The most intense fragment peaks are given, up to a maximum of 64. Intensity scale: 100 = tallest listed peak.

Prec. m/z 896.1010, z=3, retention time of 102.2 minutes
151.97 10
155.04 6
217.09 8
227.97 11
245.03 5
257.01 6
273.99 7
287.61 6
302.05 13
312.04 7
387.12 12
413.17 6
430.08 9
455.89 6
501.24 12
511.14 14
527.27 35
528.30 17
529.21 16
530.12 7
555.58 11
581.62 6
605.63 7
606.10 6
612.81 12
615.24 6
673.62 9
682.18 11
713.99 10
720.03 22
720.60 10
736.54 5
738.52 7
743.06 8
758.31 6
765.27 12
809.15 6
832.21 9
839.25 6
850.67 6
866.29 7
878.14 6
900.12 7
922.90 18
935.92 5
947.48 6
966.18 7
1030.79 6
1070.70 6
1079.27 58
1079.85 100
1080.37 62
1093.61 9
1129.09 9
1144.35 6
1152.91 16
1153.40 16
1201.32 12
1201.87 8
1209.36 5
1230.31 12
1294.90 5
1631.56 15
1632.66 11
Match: VGAGPFPSELYDNDNPSRQDPVGVR
Assignment confidence: 99%
Formula: C116H176N34O40
Precursor error: +1.1 ppm
Intensity explained: 47%
Cleavages seen: 11 of 24
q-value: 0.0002
Source protein: Adenylosuccinate synthetase (purA, A0A1K0JQT4)
Position in protein: 281-305
Taxon: Cupriavidus necator
Order taken from the database: V1-A3, S8-E9, Y11-D14, N15-D20, V22-G23, V24-R25
Fragment assignments:
151.97 10 unassigned
155.04 6 unassigned
217.09 8 unassigned
227.97 11 b(3)
245.03 5 unassigned
257.01 6 unassigned
273.99 7 y(2)
287.61 6 unassigned
302.05 13 unassigned
312.04 7 unassigned
387.12 12 unassigned
413.17 6 y(4)-NH3
430.08 9 y(4)
455.89 6 unassigned
501.24 12 a(6)
511.14 14 b(6)-H2O
527.27 35 y(5)
528.30 17 unassigned
529.21 16 unassigned
530.12 7 unassigned
555.58 11 unassigned
581.62 6 unassigned
605.63 7 unassigned
606.10 6 unassigned
612.81 12 y(11)++
615.24 6 unassigned
673.62 9 unassigned
682.18 11 unassigned
713.99 10 unassigned
720.03 22 y(19)+++
720.60 10 unassigned
736.54 5 unassigned
738.52 7 unassigned
743.06 8 unassigned
758.31 6 unassigned
765.27 12 unassigned
809.15 6 unassigned
832.21 9 unassigned
839.25 6 unassigned
850.67 6 unassigned
866.29 7 y(15)++
878.14 6 unassigned
900.12 7 unassigned
922.90 18 y(16)++
935.92 5 unassigned
947.48 6 unassigned
966.18 7 unassigned
1030.79 6 y(18)++
1070.70 6 unassigned
1079.27 58 unassigned
1079.85 100 y(19)++
1080.37 62 b(20)++
1093.61 9 y(10)-NH3
1129.09 9 b(21)++
1144.35 6 unassigned
1152.91 16 y(20)++
1153.40 16 unassigned
1201.32 12 y(21)++
1201.87 8 unassigned
1209.36 5 unassigned
1230.31 12 y(22)++
1294.90 5 unassigned
1631.56 15 unassigned
1632.66 11 unassigned

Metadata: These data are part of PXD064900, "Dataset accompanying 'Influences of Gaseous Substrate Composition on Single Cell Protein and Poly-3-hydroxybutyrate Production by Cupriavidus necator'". The sample comes from Cupriavidus necator H16. Conditions of this sample: strain: H16 (ATCC 17699); material: cell pellet; medium: defined minimal medium DSM 55 modified. Protease used: trypsin. The instrument used was Orbitrap Fusion Lumos. Fragment m/z values are accurate only to about 0.5.